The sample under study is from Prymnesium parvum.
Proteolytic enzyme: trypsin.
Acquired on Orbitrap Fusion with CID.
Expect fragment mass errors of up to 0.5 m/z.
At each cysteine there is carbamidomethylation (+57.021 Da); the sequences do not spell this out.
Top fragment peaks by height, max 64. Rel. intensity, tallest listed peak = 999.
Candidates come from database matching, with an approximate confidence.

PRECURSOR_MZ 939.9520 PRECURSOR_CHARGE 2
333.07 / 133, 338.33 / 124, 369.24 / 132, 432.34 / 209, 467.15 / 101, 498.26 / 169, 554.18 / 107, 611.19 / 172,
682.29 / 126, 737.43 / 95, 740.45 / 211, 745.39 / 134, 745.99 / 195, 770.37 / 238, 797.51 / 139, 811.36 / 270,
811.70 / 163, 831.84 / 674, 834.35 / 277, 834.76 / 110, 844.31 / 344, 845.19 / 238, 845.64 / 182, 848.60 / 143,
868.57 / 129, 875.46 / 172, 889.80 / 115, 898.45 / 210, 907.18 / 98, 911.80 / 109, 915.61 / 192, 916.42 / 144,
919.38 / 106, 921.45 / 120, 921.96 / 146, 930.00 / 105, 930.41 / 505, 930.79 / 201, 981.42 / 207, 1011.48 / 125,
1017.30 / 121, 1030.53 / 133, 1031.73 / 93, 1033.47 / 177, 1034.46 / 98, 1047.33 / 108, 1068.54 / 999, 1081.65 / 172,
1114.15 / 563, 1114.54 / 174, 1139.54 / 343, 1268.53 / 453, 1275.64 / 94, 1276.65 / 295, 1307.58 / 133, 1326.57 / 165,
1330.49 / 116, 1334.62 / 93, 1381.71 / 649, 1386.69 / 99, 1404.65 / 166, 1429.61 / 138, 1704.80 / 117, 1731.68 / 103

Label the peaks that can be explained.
[(338.33, "y2"), (467.15, "y3"), (554.18, "y4"), (770.37, "y6"), (898.45, "y7"), (1011.48, "y8"), (1068.54, "y9"), (1139.54, "y10"), (1268.53, "y11"), (1381.71, "y12"), (831.84, "y15^2"), (498.26, "b5"), (740.45, "b7"), (811.36, "b8"), (868.57, "b9"), (981.42, "b10"), (1704.80, "b16"), (1307.58, "b13-18"), (1081.65, "a11")]

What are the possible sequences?
TDPAIIEAGLQDTSEYR (confidence 99%)